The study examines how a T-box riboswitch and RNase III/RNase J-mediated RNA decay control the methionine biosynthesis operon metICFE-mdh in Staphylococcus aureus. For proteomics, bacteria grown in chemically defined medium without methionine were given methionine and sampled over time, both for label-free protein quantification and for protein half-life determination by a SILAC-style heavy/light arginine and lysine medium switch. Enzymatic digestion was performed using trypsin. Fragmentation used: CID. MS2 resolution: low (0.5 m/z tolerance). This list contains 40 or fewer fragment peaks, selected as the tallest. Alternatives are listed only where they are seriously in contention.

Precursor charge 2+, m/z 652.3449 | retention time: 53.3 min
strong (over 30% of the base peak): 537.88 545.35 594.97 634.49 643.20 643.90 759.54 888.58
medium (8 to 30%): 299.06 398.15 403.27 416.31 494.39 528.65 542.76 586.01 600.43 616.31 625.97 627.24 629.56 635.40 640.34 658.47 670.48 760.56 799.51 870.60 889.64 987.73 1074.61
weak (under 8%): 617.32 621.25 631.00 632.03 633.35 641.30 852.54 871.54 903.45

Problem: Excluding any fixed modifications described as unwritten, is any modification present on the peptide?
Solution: No modifications to list.

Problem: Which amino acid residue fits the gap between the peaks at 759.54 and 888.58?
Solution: Delta = 129.04; match: glutamate (E) (residue mass 129.04).

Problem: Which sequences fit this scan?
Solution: DNSVETIELKR - 99%

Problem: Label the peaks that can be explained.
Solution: b3-H2O (299.06), b4-H2O (398.15), b4 or y3 (416.31), y8++ (494.39), y9++ (537.88), y4 or b5 (545.35), y10++ (594.97), parent-H2O++ (643.20), y5 (658.47), y6 (759.54), y6 isotope (760.56), y7-H2O or b8-H2O (870.60), y7 (888.58), y7 isotope (889.64), y8 (987.73), y9 (1074.61)

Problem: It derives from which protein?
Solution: Accessory gene regulator protein A (agrA, P0A0I7), residues 137 to 147 (shared; other genes: 4).

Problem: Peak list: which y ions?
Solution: y5, y6, y7, y8, y9 and y10.